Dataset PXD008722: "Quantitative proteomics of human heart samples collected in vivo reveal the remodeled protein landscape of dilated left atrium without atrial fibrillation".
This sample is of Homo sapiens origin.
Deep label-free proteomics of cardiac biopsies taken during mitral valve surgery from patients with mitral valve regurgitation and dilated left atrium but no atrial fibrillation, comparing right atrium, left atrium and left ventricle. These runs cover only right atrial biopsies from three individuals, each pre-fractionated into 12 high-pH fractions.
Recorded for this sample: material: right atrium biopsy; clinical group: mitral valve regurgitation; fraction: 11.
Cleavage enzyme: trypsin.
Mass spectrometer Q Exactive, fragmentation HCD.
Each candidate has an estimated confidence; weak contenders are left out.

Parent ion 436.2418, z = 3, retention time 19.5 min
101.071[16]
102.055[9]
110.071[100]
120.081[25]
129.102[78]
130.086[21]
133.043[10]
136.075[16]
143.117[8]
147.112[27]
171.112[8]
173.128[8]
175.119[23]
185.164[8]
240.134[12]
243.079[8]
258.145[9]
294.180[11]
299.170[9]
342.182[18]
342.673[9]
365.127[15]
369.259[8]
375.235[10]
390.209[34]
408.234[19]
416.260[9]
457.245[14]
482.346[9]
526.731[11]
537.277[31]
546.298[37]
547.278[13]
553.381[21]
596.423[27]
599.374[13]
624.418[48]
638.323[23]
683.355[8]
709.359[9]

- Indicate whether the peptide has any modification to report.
  No, none.

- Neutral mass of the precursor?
  Subtract 1.00728 from the m/z and multiply the result by 3: 1305.704 Da.

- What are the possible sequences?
  LKQEVATFSQR - firm

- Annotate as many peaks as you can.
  {"imm(Q)": 101.071, "imm(E)": 102.055, "imm(F)": 120.081, "y1": 175.119, "y3": 390.209, "y4": 537.277, "y5": 638.323, "y6": 709.359}

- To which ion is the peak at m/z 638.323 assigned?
  At m/z 638.323 the ion is y5, which denotes the last 5 residues (TFSQR), charge 1+.

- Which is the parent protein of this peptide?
  Islet cell autoantigen 1-like protein (ICA1L, Q8NDH6), residues 130 to 140.

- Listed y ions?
  y1, y3, y4, y5 and y6.